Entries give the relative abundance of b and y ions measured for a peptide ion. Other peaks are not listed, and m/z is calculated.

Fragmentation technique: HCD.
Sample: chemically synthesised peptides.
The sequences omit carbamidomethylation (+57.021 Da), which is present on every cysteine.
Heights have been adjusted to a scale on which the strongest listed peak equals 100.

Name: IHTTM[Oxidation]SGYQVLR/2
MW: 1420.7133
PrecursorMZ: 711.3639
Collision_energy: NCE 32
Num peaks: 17
175.119 11 y1
251.150 100 b2
288.203 3 y2
352.198 16 b3
387.271 3 y3
453.246 1 b4
515.330 2 y4
624.308 1 b11++
654.822 24 y11++
678.393 2 y5
735.415 7 y6
822.447 14 y7
969.482 6 y8
1070.530 18 y9
1134.525 1 b10
1171.578 36 y10
1247.609 1 b11

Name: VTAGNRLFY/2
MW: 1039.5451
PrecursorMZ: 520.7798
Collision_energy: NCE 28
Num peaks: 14
182.081 14 y1
201.123 25 b2
329.150 7 y2
356.709 2 b7++
420.722 2 y7++
430.243 1 b8++
471.246 6 y8++
598.335 2 y4
599.326 3 b6
712.410 12 b7
769.399 29 y6
840.436 100 y7
859.478 12 b8
941.484 37 y8

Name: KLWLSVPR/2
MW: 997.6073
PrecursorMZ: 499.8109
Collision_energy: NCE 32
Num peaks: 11
175.119 2 y1
242.186 9 b2
272.172 10 y2
371.240 3 y3
428.266 6 b3
458.272 30 y4
541.350 3 b4
571.356 35 y5
727.450 1 b6
757.436 100 y6
870.520 45 y7

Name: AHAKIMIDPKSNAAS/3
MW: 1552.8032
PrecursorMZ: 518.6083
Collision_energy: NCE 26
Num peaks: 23
106.050 81 y1
177.087 28 y2
209.103 47 b2
280.140 11 b3
326.684 8 b6++
337.677 13 y7++
383.226 19 b7++
408.235 6 b4
440.739 75 b8++
489.265 8 b9++
521.319 13 b5
553.313 15 b10++
596.829 6 b11++
652.360 17 b6
653.850 11 b12++
673.361 28 y13++
674.347 53 y7
689.369 100 b13++
724.888 92 b14++
765.444 23 b7
789.374 17 y8
880.471 42 b8
902.458 6 y9

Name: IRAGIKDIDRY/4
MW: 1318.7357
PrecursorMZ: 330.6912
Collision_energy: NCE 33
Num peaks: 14
182.081 6 y1
270.192 16 b2
338.182 49 y2
377.732 12 b7++
398.251 61 b4
402.891 5 y10+++
405.211 8 y6++
453.209 58 y3
511.335 9 b5
566.293 54 y4
639.430 3 b6
681.320 100 y5
754.457 2 b7
809.415 18 y6

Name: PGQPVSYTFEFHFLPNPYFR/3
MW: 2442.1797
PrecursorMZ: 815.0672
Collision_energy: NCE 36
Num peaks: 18
155.081 20 b2
175.119 20 y1
283.140 49 b3
322.187 4 y2
380.193 6 b4
582.303 18 y4
595.809 4 y9++
696.346 4 y5
793.399 100 y6
906.483 41 y7
939.454 3 y14++
1053.552 49 y8
1081.031 5 y17++
1190.611 45 y9
1337.679 15 y10
1466.722 11 y11
1613.790 13 y12
1714.838 4 y13

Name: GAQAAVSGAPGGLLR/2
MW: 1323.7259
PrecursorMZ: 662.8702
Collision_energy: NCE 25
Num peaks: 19
129.066 4 b2
175.119 3 y1
257.124 16 b3
288.203 2 y2
328.162 17 b4
399.199 38 b5
498.267 29 b6
515.330 1 y5
585.299 14 b7
598.841 4 y13++
612.383 49 y6
642.321 3 b8
683.420 11 y7
713.358 15 b9
740.441 55 y8
827.473 100 y9
926.542 59 y10
997.579 28 y11
1068.616 15 y12

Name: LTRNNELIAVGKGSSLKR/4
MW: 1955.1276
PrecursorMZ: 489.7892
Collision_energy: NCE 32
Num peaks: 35
175.119 12 y1
186.124 15 b3++
215.139 3 b2
300.167 4 b5++
303.214 2 y2
311.194 3 y9+++
324.195 2 y6++
334.873 6 y10+++
364.688 31 b6++
371.240 2 b3
372.568 7 y11+++
388.243 9 y7++
416.298 1 y3
416.754 49 y8++
421.230 9 b7++
466.288 45 y9++
477.772 1 b8++
485.283 3 b4
501.806 100 y10++
503.330 4 y4
558.348 56 y11++
581.339 3 y16+++
590.362 4 y5
599.326 8 b5
614.890 11 y12++
615.022 9 y17+++
647.383 26 y6
728.369 34 b6
775.478 3 y7
832.500 14 y8
841.453 21 b7
931.568 3 y9
954.537 2 b8
1002.605 2 y10
1025.574 1 b9

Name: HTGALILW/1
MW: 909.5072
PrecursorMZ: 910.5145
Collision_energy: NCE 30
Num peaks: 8
205.097 16 y1
239.114 38 b2
296.135 6 b3
318.181 9 y2
367.172 54 b4
480.257 100 b5
593.341 97 b6
706.425 45 b7

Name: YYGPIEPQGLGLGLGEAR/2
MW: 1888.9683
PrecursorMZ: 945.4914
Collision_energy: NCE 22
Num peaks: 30
175.119 3 y1
246.156 4 y2
327.134 4 b2
384.155 4 b3
432.220 8 y4
545.304 2 y5
584.328 8 y12++
594.292 12 b5
602.326 12 y6
648.849 2 y13++
715.410 3 y7
723.335 45 b6
753.917 36 y15++
772.431 20 y8
782.428 88 y16++
863.960 8 y17++
885.515 3 y9
942.537 10 y10
948.446 5 b8
1005.468 1 b9
1070.595 2 y11
1118.552 9 b10
1167.648 100 y12
1175.573 2 b11
1288.657 4 b12
1296.691 20 y13
1458.763 3 b14
1506.828 2 y15
1563.849 4 y16
1644.827 1 b16

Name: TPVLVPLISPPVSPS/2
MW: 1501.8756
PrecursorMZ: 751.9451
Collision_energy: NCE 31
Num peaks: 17
106.050 2 y1
199.108 3 b2
203.103 100 y2
290.135 26 y3
298.176 10 b3
411.260 31 b4
486.256 5 y5
510.329 38 b5
583.309 42 y6
607.381 4 b6
670.341 14 y7
720.465 5 b7
833.549 11 b8
920.582 14 b9
993.562 7 y10
1213.755 2 b12
1300.787 3 b13

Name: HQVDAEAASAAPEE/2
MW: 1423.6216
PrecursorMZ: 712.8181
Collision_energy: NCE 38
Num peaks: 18
148.060 6 y1
266.125 25 b2
277.103 11 y2
365.193 11 b3
374.156 100 y3
376.172 10 b7++
411.691 4 b8++
445.193 20 y4
455.207 2 b9++
480.220 9 b4
516.230 2 y5
551.257 12 b5
680.300 28 b6
751.337 22 b7
822.374 10 b8
909.406 9 b9
980.443 9 b10
1051.480 7 b11

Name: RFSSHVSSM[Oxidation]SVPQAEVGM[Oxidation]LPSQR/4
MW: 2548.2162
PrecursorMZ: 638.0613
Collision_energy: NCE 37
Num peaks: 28
175.119 21 y1
244.135 5 y4++
303.178 4 y2
308.154 5 b5++
374.195 3 y6++
390.210 11 y3
401.204 12 b7++
444.720 10 b8++
452.239 3 y8++
487.262 100 y4
518.237 25 b9++
561.753 48 b10++
600.346 29 y5
611.288 27 b11++
615.300 18 b5
659.814 4 b12++
714.368 28 b6
723.843 10 b13++
747.382 12 y6
759.362 13 b14++
801.400 5 b7
804.403 52 y7
823.883 4 b15++
903.472 23 y8
1032.514 11 y9
1103.551 4 y10
1122.500 4 b10
1221.568 43 b11

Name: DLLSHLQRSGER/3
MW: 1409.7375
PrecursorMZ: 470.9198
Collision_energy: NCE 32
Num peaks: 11
175.119 10 y1
229.118 18 b2
302.662 1 y5++
342.202 2 b3
366.691 4 y6++
423.233 12 y7++
448.215 4 y4
491.762 23 y8++
535.279 100 y9++
591.821 97 y10++
648.363 2 y11++